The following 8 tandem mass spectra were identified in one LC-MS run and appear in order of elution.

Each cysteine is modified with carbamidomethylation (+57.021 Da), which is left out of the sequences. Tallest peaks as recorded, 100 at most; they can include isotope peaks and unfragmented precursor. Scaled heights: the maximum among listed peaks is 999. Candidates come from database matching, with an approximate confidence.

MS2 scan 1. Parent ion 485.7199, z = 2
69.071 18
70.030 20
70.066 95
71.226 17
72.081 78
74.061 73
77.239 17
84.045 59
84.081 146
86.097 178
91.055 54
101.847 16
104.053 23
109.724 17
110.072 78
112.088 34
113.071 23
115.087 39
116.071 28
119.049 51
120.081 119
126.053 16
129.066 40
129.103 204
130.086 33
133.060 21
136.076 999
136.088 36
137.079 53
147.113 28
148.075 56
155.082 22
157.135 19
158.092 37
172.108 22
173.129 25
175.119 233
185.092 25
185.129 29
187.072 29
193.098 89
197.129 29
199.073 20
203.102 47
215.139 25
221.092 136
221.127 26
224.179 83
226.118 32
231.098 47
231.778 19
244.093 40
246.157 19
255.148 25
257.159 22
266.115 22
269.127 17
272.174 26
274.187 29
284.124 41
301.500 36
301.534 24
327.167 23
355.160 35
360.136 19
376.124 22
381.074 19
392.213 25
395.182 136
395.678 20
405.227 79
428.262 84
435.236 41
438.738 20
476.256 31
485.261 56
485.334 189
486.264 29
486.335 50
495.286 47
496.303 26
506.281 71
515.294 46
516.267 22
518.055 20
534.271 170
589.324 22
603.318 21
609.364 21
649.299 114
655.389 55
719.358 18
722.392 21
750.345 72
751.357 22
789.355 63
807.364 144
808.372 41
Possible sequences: {"YGTDEMVR": "confident, 99%"}
Precursor error: +2.7 ppm
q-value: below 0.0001
Neutral mass: 969.425 Da
Peak identities: y1 (175.119), y2 (274.187), y3 (405.227), y4 (534.271), y5 (649.299), y6 (750.345), y7 (807.364), b2 (221.092), y1-17 (158.092), y2-17 (257.159), y7-18 (789.355), y7-18(2+) (395.182), y7-17(2+) (395.678), a2 (193.098), imm. V (72.081), imm. T (74.061), imm. E-18 (84.045), imm. M (104.053), imm. R-17 (112.088), imm. Y (136.076), imm. Y isotope (137.079), y7 isotope (808.372)

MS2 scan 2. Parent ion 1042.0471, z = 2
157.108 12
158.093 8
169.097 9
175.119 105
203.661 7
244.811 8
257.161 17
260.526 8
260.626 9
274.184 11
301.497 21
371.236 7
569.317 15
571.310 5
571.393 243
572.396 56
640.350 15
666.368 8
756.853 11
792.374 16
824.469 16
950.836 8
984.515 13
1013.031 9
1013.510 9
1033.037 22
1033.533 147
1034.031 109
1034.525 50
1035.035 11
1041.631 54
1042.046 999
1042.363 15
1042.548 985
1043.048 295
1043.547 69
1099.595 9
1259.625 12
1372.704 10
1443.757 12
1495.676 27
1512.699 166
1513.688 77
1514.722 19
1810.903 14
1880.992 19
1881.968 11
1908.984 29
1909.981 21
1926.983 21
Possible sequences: {"RGGGIGAAALCGGGGQGDALIVR": "fairly confident, 90%"}
Precursor error: +2.1 ppm
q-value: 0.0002
Neutral mass: 2082.080 Da
Peak identities: y1 (175.119), y2 (274.184), y5 (571.393), y12 (1099.595), y13 (1259.625), y14 (1372.704), y15 (1443.757), y22 (1926.983), b7 (569.317), b8 (640.350), b10 (824.469), b11 (984.515), b18 (1512.699), b18(2+) (756.853), b19(2+) (792.374), b22 (1908.984), y1-18 (157.108), y1-17 (158.093), y2-17 (257.161), b18-17 (1495.676), a22 (1880.992), p-18(2+) (1033.037), p-17(2+) (1033.533), p(2+) (1042.046), y5 isotope (572.396), p-17(2+) isotope (1034.031), p-17(2+) 2nd isotope (1034.525), p-17(2+) 3rd isotope (1035.035), p(2+) isotope (1042.548), p(2+) 2nd isotope (1043.048), p(2+) 3rd isotope (1043.547), b22 isotope (1909.981)

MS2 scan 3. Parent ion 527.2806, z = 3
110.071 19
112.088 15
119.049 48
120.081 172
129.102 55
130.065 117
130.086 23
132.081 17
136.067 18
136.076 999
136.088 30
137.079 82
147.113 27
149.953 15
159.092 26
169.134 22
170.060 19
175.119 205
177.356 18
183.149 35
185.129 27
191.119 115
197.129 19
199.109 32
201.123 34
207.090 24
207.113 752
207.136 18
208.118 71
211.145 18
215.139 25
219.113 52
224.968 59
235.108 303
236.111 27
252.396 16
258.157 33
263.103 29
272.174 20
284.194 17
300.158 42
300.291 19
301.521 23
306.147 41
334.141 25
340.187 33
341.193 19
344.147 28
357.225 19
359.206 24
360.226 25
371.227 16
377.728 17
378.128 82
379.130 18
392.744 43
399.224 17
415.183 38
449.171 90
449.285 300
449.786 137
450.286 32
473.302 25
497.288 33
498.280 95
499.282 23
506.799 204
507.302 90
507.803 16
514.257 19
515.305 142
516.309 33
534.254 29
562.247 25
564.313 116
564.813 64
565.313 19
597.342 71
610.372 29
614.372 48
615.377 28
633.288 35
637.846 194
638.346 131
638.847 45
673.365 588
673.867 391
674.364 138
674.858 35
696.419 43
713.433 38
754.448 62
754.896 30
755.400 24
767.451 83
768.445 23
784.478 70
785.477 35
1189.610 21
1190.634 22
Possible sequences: {"AYAFDDIAVVPSRR": "confident, 99%"}
Precursor error: +2.9 ppm
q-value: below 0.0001
Neutral mass: 1578.820 Da
Peak identities: y1 (175.119), y4 (515.305), y4(2+) (258.157), y5 (614.372), y6(2+) (357.225), y7 (784.478), y7(2+) (392.744), y8(2+) (449.285), y9(2+) (506.799), y10(2+) (564.313), y11(2+) (637.846), y12(2+) (673.365), y13(2+) (754.896), b2 (235.108), b3 (306.147), y4-17 (498.280), y5-17 (597.342), y6-17 (696.419), y7-17 (767.451), a2 (207.113), internal VP-28 (169.134), internal IA (185.129), internal AF-28 (191.119), internal VP (197.129), internal AF (219.113), internal FD (263.103), internal DIA (300.158), internal AFD (334.141), internal PSR (341.193), internal DDI (344.147), internal FDD (378.128), internal DIAV (399.224), internal DDIA (415.183), imm. R-17 (112.088), imm. F (120.081), imm. Y (136.076), imm. Y isotope (137.079), a2 isotope (208.118), b2 isotope (236.111), internal FDD isotope (379.130), y8(2+) isotope (449.786), y8(2+) 2nd isotope (450.286), y4-17 isotope (499.282), y9(2+) isotope (507.302), y9(2+) 2nd isotope (507.803), y4 isotope (516.309), y10(2+) isotope (564.813), y10(2+) 2nd isotope (565.313), y5 isotope (615.377), y11(2+) isotope (638.346), y11(2+) 2nd isotope (638.847), y12(2+) isotope (673.867), y12(2+) 2nd isotope (674.364), y13(2+) isotope (755.400), y7 isotope (785.477)

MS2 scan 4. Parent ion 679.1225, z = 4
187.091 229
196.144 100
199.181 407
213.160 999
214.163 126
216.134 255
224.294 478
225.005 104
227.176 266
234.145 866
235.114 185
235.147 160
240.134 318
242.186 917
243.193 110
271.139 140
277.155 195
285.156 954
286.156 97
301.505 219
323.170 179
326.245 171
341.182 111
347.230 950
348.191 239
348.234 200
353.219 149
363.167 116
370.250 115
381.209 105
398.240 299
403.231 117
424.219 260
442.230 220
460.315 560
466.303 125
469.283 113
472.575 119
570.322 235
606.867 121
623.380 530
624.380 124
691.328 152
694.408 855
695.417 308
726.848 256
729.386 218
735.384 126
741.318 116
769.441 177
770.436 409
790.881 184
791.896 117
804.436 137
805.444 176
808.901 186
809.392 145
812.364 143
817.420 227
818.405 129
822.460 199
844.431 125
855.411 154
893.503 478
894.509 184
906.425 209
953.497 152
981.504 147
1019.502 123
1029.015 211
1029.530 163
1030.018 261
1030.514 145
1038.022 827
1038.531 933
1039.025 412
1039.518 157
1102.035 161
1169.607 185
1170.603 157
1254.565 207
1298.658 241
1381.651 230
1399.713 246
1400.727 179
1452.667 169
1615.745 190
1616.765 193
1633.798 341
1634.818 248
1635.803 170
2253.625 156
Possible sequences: {"GQVIIKPGSVTPHTEFEAQAYILSK": "confident, 99%"}
Precursor error: +4.5 ppm
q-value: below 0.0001
Neutral mass: 2712.461 Da
Peak identities: y2 (234.145), y3 (347.230), y4 (460.315), y5 (623.380), y6 (694.408), y7 (822.460), y8 (893.503), y10 (1169.607), y11 (1298.658), y12 (1399.713), y14 (1633.798), y14(2+) (817.420), y19(2+) (1038.022), b3 (285.156), b4 (398.240), y2-18 (216.134), y7-17 (805.444), y7-17(2+) (403.231), y14-17(2+) (808.901), y19-18(2+) (1029.015), y19-17(2+) (1029.530), b4-17 (381.209), internal II-28 (199.181), internal VI (213.160), internal II (227.176), internal IK (242.186), internal AQA (271.139), internal YI (277.155), internal VII (326.245), internal PGSV (341.182), internal AYI (348.191), internal QAY (363.167), internal PGSVT (442.230), internal PHTEFE (741.318), internal VI isotope (214.163), y2 isotope (235.147), b3 isotope (286.156), y3 isotope (348.234), y5 isotope (624.380), y6 isotope (695.417), y8 isotope (894.509), y19(2+) isotope (1038.531), y19(2+) 2nd isotope (1039.025), y19(2+) 3rd isotope (1039.518), y10 isotope (1170.603), y12 isotope (1400.727)

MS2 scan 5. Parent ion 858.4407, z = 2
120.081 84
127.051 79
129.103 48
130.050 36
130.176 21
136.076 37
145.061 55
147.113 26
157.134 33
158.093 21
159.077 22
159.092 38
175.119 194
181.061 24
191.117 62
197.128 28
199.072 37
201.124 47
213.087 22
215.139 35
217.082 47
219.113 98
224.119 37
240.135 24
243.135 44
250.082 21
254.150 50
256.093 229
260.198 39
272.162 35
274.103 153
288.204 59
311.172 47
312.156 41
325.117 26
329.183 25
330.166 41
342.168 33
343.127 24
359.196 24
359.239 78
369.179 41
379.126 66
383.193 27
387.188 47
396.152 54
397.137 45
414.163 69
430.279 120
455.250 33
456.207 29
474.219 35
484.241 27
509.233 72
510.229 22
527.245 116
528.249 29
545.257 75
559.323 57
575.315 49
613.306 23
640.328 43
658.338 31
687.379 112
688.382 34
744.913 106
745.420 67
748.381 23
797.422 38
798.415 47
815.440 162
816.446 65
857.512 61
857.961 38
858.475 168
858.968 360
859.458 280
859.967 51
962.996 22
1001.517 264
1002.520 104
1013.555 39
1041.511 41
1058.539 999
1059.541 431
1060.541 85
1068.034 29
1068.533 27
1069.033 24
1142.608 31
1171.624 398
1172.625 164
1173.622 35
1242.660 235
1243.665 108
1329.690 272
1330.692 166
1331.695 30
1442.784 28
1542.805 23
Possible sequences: {"GSELSALGWQQEAALR": "confident, 99%"}
Precursor error: +1.7 ppm
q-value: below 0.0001
Neutral mass: 1714.867 Da
Peak identities: y1 (175.119), y2 (288.204), y3 (359.239), y4 (430.279), y5 (559.323), y6 (687.379), y7 (815.440), y8 (1001.517), y9 (1058.539), y10 (1171.624), y11 (1242.660), y12 (1329.690), y13 (1442.784), b2 (145.061), b3 (274.103), b4 (387.188), b5 (474.219), b6 (545.257), b7 (658.338), y1-17 (158.093), y7-18 (797.422), y7-17 (798.415), y9-17 (1041.511), b2-18 (127.051), b3-18 (256.093), b4-18 (369.179), b5-18 (456.207), b6-18 (527.245), b7-18 (640.328), a4 (359.196), internal SA (159.077), internal SE-18 (199.072), internal LS (201.124), internal EL-28 (215.139), internal SE (217.082), internal EL (243.135), internal LSA-18 (254.150), internal LSA (272.162), internal SEL-18 (312.156), internal SALG (329.183), internal SEL (330.166), imm. W (159.092), b6-18 isotope (528.249), y6 isotope (688.382), y7 isotope (816.446), y8 isotope (1002.520), y9 isotope (1059.541), y9 2nd isotope (1060.541), y10 isotope (1172.625), y10 2nd isotope (1173.622), y11 isotope (1243.665), y12 isotope (1330.692), y12 2nd isotope (1331.695)

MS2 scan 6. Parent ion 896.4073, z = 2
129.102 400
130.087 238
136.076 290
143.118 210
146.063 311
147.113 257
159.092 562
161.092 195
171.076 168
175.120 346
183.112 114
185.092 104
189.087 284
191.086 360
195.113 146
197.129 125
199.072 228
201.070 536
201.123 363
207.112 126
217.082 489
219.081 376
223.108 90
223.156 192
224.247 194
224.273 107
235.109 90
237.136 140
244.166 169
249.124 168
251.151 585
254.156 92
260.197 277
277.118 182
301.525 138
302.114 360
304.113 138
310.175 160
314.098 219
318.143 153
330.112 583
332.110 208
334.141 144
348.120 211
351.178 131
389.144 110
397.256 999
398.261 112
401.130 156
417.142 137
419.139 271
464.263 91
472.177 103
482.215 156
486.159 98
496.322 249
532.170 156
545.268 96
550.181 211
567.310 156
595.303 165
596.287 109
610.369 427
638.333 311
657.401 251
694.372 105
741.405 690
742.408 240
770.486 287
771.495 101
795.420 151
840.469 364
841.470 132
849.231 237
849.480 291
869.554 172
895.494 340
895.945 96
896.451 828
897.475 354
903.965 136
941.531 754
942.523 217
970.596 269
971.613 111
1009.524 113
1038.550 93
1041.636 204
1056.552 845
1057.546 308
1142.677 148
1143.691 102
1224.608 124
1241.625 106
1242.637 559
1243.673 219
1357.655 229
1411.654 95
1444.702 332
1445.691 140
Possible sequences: {"MSESDWDTVMNVHLK": "confident, 99%"}
Precursor error: +1.8 ppm
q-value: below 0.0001
Neutral mass: 1790.800 Da
Peak identities: y1 (147.113), y2 (260.197), y3 (397.256), y4 (496.322), y5 (610.369), y6 (741.405), y7 (840.469), y8 (941.531), y9 (1056.552), y10 (1242.637), y11 (1357.655), y12 (1444.702), b2 (219.081), b3 (348.120), b5 (550.181), y1-18 (129.102), y1-17 (130.087), y9-18 (1038.550), y10-18 (1224.608), b2-18 (201.070), b3-18 (330.112), b4-18 (417.142), b5-18 (532.170), a2 (191.086), internal TV-18 (183.112), internal SE-28 (189.087), internal SE-18 (199.072), internal TV (201.123), internal SE (217.082), internal HL-28 (223.156), internal VH (237.136), internal HL (251.151), internal DW (302.114), internal SES (304.113), internal ESD-18 (314.098), internal ESD (332.110), internal NVH (351.178), internal SDW (389.144), internal SESD (419.139), internal NVHL (464.263), internal MNVH (482.215), imm. W (159.092), y3 isotope (398.261), y6 isotope (742.408), y7 isotope (841.470), y9 isotope (1057.546)

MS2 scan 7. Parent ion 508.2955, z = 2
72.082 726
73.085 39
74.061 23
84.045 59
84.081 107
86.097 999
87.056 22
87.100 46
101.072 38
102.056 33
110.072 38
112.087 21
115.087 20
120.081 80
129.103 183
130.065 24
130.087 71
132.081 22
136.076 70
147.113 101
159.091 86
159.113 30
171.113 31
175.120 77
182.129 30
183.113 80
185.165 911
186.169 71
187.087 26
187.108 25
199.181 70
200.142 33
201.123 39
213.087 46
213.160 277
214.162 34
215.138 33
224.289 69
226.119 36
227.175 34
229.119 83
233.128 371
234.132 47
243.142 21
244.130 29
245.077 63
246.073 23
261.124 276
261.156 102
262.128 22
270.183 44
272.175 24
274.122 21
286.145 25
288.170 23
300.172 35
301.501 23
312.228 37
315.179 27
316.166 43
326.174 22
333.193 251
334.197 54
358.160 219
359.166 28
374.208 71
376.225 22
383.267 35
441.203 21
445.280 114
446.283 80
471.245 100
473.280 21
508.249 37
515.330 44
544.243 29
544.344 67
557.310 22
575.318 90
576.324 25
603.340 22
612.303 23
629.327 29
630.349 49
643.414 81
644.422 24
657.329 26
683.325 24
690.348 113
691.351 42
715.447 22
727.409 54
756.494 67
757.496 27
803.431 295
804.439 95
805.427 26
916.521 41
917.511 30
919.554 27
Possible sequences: {"VLLDELWK": "confident, 99%"}
Precursor error: +1.4 ppm
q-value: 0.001
Neutral mass: 1014.576 Da
Peak identities: y1 (147.113), y2 (333.193), y4 (575.318), y5 (690.348), y6 (803.431), y7 (916.521), b2 (213.160), y1-18 (129.103), y1-17 (130.087), y2-18 (315.179), y2-17 (316.166), y4-18 (557.310), a2 (185.165), internal LL-28 (199.181), internal LD-28 (201.123), internal LL (227.175), internal LD (229.119), internal DE (245.077), internal LW-28 (272.175), internal LW (300.172), internal LDE (358.160), internal LLDE (471.245), internal DELW (544.243), imm. V (72.082), imm. E-18 (84.045), imm. K-17 (84.081), imm. L/I (86.097), imm. E (102.056), imm. W (159.091), imm. V isotope (73.085), imm. L/I isotope (87.100), a2 isotope (186.169), b2 isotope (214.162), y2 isotope (334.197), internal LDE isotope (359.166), y4 isotope (576.324), y5 isotope (691.351), y6 isotope (804.439)

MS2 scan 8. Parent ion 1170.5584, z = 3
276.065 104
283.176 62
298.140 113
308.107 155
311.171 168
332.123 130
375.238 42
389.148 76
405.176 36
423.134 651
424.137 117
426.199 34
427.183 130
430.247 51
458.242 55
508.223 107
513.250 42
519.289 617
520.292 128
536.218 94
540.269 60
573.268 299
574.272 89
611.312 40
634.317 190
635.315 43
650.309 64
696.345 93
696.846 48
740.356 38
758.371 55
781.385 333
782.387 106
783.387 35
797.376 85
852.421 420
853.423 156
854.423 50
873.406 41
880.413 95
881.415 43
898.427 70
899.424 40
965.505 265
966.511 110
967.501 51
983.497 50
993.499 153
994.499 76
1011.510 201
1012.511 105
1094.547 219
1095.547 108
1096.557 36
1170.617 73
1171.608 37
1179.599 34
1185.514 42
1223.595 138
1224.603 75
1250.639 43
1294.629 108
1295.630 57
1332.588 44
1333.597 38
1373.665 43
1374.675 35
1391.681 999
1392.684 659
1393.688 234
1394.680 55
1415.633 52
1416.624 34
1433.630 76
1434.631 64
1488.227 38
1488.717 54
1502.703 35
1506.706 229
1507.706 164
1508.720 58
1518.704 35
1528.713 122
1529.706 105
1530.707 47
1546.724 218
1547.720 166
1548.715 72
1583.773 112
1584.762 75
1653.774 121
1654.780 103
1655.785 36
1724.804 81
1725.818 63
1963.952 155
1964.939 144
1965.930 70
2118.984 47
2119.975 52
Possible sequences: {"FCDLPGVMQHFTIPAAAFDPAEELAFDGSSIR": "confident, 99%"}
Precursor error: +2.9 ppm
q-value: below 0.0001
Neutral mass: 3508.653 Da
Peak identities: y3 (375.238), y5 (519.289), y6 (634.317), y7 (781.385), y8 (852.421), y9 (965.505), y10 (1094.547), y11 (1223.595), y12 (1294.629), y13 (1391.681), y13(2+) (696.345), y14 (1506.706), y15 (1653.774), y16 (1724.804), y17(2+) (898.427), y19 (1963.952), b2 (308.107), b3 (423.134), b4 (536.218), b10 (1185.514), b11 (1332.588), b12 (1433.630), b13 (1546.724), b19 (2118.984), y13-18 (1373.665), b12-18 (1415.633), b13-18 (1528.713), a4 (508.223), internal CD (276.065), internal PAE (298.140), internal PAAA (311.171), internal CDL (389.148), internal AAFD (405.176), internal PAEE (427.183), internal PAAAF (458.242), internal PGVMQ (513.250), internal PAEEL (540.269), internal PAAAFD (573.268), internal PGVMQH (650.309), b3 isotope (424.137), y5 isotope (520.292), internal PAAAFD isotope (574.272), y6 isotope (635.315), y13(2+) isotope (696.846), y7 isotope (782.387), y7 2nd isotope (783.387), y8 isotope (853.423), y8 2nd isotope (854.423), y9 isotope (966.511), y10 isotope (1095.547), y10 2nd isotope (1096.557), y11 isotope (1224.603), y12 isotope (1295.630), b11 isotope (1333.597), y13-18 isotope (1374.675), y13 isotope (1392.684), y13 2nd isotope (1393.688), y13 3rd isotope (1394.680), b12-18 isotope (1416.624), b12 isotope (1434.631), y14 isotope (1507.706), y14 2nd isotope (1508.720), b13-18 isotope (1529.706), b13-18 2nd isotope (1530.707), b13 isotope (1547.720), b13 2nd isotope (1548.715), y15 isotope (1654.780), y15 2nd isotope (1655.785), y16 isotope (1725.818), y19 isotope (1964.939), y19 2nd isotope (1965.930), b19 isotope (2119.975)

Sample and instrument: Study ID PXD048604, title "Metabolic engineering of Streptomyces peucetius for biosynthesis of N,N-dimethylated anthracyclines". Taxon: Streptomyces peucetius subsp. caesius. The protein sample was treated with trypsin for digestion. How were the spectra acquired? On Q Exactive HF, using HCD.